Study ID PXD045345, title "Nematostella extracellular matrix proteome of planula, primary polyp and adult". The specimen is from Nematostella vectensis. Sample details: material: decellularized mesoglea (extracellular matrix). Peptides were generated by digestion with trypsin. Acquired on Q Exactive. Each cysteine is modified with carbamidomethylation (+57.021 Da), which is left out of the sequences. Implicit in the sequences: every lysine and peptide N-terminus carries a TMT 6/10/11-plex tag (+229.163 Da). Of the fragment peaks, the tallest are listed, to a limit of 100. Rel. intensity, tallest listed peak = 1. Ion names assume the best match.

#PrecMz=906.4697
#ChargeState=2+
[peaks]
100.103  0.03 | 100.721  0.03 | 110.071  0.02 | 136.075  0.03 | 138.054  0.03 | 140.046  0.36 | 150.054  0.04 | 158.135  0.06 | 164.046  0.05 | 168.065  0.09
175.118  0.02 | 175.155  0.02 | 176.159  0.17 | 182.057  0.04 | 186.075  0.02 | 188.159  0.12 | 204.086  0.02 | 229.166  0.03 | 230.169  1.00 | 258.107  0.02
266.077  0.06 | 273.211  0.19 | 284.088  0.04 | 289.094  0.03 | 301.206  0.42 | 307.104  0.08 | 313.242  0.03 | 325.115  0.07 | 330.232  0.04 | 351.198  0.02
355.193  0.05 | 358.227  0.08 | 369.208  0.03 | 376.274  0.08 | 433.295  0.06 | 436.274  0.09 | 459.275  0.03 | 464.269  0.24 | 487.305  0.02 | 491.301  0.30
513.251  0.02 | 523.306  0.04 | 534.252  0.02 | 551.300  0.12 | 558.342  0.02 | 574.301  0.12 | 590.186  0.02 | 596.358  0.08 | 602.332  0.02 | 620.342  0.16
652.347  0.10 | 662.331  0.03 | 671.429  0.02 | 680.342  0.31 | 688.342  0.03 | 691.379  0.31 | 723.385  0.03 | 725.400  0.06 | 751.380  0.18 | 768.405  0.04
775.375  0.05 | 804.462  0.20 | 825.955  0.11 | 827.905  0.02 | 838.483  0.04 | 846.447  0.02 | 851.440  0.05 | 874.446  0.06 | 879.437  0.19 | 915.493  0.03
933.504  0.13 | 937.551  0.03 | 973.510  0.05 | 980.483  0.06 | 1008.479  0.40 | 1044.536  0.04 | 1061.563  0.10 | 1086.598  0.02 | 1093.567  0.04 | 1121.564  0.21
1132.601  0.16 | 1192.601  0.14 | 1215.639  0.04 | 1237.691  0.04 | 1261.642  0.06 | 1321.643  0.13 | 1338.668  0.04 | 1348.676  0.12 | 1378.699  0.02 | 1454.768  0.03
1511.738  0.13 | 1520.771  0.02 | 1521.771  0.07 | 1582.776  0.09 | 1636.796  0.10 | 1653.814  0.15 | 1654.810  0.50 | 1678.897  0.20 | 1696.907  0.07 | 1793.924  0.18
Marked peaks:
y2 +KD	491.301
y3 +E	620.342
y4 +A	691.379
y5 +I	804.462
y6 +E	933.504
y7 +Q	1061.563
y8 +A	1132.601
y9 +E	1261.642
y10 +S	1348.676
y11 +Y	1511.738
b1 +A	301.206
b2 +Y	464.269
b3 +S	551.300
b4 +E	680.342
b5 +A	751.380
b6 +Q	879.437
b7 +E	1008.479
b8 +I	1121.564
b9 +A	1192.601
b10 +E	1321.643
b11 +K	1678.897
y3-H2O	602.332
y6-H2O	915.493
y7-NH3	1044.536
b4-H2O	662.331
a1	273.211
a2	436.274
a3	523.306
a4	652.347
a5	723.385
a6	851.440
a7	980.483
a8	1093.567
QE internal	258.107
EK internal	487.305
AEK internal	558.342
IAEK internal	671.429
immonium Y	136.075
cleaved tag	230.169
First choice: AYSEAQEIAEKD
Certainty: probable
Mods: only the fixed ones; Calculated monoisotopic mass: 1810.9355 Da; Mass error: -5.9 ppm; Explained intensity: 60%; Cleavages seen: 11 of 11; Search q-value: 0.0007; From protein: 14-3-3 domain-containing protein (NEMVEDRAFT_v1g184113, A7S0E0); Taxon: Nematostella vectensis; Neutral mass: 1810.925 Da